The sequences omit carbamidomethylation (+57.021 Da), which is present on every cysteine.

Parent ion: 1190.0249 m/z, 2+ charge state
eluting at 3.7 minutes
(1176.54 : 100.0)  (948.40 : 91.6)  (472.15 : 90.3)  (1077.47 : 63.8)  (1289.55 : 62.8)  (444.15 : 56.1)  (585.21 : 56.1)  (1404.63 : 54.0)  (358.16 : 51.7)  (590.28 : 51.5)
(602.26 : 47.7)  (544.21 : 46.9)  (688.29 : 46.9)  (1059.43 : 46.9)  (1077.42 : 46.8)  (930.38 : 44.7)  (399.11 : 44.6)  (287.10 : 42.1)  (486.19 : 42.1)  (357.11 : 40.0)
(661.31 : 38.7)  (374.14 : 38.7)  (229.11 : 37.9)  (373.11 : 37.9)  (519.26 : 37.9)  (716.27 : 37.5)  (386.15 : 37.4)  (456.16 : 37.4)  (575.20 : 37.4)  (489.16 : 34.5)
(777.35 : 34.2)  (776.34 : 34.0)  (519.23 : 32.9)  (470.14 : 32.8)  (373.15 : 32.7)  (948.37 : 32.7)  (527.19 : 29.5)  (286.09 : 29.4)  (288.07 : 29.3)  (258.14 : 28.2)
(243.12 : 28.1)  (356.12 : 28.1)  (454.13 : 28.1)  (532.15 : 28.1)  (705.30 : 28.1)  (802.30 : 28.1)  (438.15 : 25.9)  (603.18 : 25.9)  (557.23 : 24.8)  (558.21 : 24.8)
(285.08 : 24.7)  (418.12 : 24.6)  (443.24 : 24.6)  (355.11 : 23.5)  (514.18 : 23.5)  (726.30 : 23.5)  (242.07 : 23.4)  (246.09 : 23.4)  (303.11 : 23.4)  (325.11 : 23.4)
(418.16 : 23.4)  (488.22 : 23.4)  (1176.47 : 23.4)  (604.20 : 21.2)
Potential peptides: {"MDGNMAILEDIVEGN(deam)DAANEEK": 0.85}
Modifications: deamidation on N15
Theoretical neutral mass: 2378.0254 Da
Matched intensity: 27%
Backbone bonds with an ion: 7 of 21
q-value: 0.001
Residues whose order the peaks leave open: M1-E9, D10-V12, G14-N15, N19-K22
Ions assigned:
519.23,y4
590.28,y5
661.31,y6
776.34,y7
948.40,y9
1077.42,y10
1404.63,y13
258.14,y2-18
930.38,y9-18
1059.43,y10-18
286.09,b3-18
532.15,b5-17
603.18,b6-17
716.27,b7-17
287.10,internal DGN
303.11,internal GNM

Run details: Recorded for this sample: organism: Helicobacter pylori. The digesting enzyme was trypsin.